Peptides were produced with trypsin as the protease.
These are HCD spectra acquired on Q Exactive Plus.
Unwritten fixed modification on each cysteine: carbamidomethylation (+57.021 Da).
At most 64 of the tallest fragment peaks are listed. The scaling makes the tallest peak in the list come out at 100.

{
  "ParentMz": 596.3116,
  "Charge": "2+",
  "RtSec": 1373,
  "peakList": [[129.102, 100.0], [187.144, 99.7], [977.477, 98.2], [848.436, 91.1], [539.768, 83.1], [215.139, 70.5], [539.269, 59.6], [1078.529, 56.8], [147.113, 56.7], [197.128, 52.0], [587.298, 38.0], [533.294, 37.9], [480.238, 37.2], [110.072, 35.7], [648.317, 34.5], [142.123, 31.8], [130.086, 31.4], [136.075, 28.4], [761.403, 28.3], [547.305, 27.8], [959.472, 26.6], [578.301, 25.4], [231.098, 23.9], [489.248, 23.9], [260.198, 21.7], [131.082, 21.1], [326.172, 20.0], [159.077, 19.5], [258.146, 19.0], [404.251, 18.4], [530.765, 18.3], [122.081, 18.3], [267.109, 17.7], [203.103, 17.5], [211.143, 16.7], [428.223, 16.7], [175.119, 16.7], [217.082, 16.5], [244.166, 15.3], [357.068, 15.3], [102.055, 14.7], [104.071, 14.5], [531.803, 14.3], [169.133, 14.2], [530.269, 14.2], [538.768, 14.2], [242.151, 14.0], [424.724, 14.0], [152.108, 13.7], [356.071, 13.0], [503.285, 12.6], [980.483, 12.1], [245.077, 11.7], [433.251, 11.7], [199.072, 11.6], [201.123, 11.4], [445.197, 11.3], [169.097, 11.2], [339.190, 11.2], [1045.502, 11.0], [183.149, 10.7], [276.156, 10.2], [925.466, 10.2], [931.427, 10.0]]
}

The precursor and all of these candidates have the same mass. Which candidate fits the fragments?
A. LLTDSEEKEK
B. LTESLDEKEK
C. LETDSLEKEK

B
How many b and y ions does each candidate match? 7 for A, 14 for B and 9 for C.

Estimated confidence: 99%
Assignments: 102.055 -> E immonium, 129.102 -> y1-H2O, 130.086 -> y1-NH3, 147.113 -> y1, 187.144 -> a2, 197.128 -> b2-H2O, 199.072 -> ES-H2O internal, 201.123 -> SL internal, 203.103 -> TE-CO internal, 215.139 -> b2, 217.082 -> ES internal, 231.098 -> TE internal, 245.077 -> DE internal, 258.146 -> y2-H2O, 276.156 -> y2, 326.172 -> b3-H2O, 404.251 -> y3, 424.724 -> y7(2+), 480.238 -> y8-H2O(2+), 489.248 -> y8(2+), 530.765 -> y9-H2O(2+), 533.294 -> y4, 539.768 -> y9(2+), 587.298 -> p-H2O(2+), 648.317 -> y5, 761.403 -> y6, 848.436 -> y7, 959.472 -> y8-H2O, 977.477 -> y8, 1045.502 -> b9, 1078.529 -> y9